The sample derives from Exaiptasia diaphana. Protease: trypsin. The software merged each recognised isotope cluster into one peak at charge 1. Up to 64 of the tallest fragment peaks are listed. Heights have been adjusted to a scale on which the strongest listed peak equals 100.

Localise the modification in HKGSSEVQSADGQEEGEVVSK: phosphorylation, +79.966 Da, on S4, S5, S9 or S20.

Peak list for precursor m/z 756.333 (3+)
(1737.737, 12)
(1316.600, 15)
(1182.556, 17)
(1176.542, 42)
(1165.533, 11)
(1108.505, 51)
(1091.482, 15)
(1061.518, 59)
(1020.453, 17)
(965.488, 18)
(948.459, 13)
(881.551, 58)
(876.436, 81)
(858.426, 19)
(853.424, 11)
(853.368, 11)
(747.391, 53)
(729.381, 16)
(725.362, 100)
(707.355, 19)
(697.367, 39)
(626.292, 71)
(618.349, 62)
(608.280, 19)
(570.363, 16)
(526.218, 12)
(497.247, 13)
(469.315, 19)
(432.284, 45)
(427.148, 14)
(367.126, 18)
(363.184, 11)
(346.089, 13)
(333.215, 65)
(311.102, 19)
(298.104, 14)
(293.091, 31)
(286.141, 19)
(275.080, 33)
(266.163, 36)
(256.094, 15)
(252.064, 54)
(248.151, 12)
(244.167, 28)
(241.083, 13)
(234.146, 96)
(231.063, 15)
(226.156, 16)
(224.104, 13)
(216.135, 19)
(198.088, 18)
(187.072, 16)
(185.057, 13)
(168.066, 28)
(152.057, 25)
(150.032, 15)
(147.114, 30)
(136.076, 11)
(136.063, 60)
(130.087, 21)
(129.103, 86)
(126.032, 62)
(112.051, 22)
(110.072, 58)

The modification is placed on S9, which gives HKGSSEVQS(+79.97)ADGQEEGEVVSK. Placement on S9 fits b6+ at 626.292, b7+ at 725.362 and b8+ at 853.424; placement on S5 does not. It is S9, and not S4, that fits b6+ at 626.292, b7+ at 725.362 and b8+ at 853.424. When tested against y2+ at 234.146, y3+ at 333.215 and y8+ at 876.436, the placement at S9 holds and the placement at S20 does not.

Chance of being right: 0.99
Ion assignments: {"y1+": 147.114, "y2+": 234.146, "y3+": 333.215, "y4+": 432.284, "y6+": 618.349, "y7+": 747.391, "y8+": 876.436, "y10+": 1061.518, "y11+": 1176.542, "b2+": 266.163, "b5+": 497.247, "b6+": 626.292, "b7+": 725.362, "b7++": 363.184, "b8+": 853.424, "y1-H2O+": 129.103, "y1-NH3+": 130.087, "y2-H2O+": 216.135, "y7-H2O+": 729.381, "y8-H2O+": 858.426, "y13-H3PO4+": 1316.600, "b2-H2O+": 248.151, "b6-H2O+": 608.280, "b7-H2O+": 707.355, "b11-H3PO4+": 1108.505, "b12-H3PO4+": 1165.533, "b17-H3PO4+": 1737.737, "a7+": 697.367, "internal AD": 187.072, "internal GEV": 286.141, "H immonium": 110.072}